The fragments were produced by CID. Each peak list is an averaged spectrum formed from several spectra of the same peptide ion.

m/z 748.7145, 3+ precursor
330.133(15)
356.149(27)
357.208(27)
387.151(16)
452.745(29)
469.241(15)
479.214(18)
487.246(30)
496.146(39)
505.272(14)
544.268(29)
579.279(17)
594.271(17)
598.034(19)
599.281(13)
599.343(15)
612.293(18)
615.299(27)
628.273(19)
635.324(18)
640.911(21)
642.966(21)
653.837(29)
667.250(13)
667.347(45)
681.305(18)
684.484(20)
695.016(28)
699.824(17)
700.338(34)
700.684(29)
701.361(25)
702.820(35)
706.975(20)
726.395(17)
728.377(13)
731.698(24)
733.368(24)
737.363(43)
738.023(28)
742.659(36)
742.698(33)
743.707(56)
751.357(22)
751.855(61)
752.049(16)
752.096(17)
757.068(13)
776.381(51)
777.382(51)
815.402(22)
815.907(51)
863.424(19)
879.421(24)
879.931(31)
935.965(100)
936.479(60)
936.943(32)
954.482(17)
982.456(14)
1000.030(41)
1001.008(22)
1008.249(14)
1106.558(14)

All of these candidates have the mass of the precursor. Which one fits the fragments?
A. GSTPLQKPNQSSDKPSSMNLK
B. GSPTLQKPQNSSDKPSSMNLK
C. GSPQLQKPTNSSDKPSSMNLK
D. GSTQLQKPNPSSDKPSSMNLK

D, GSTQLQKPNPSSDKPSSMNLK.

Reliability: 99%
Ion assignments: b18(2+) = 935.965, b9-18 = 936.479, y7 M+1 = 777.382, y7 = 776.381, y18(2+) = 1000.030, y13(2+) = 702.820, parent-18(3+) = 742.698, y16(2+) M+1 = 879.931, b5 = 487.246, y19(3+) = 700.684, y8(2+) = 452.745, b4-18 = 356.149, b6 = 615.299, y3-17 = 357.208, y16(2+) = 879.421, y15(2+) = 815.402, y14(2+) = 751.357, PSSDKP internal = 612.293, b7-17 = 726.395, b9 = 954.482, b5-18 = 469.241, y4 = 505.272, y10 = 1106.558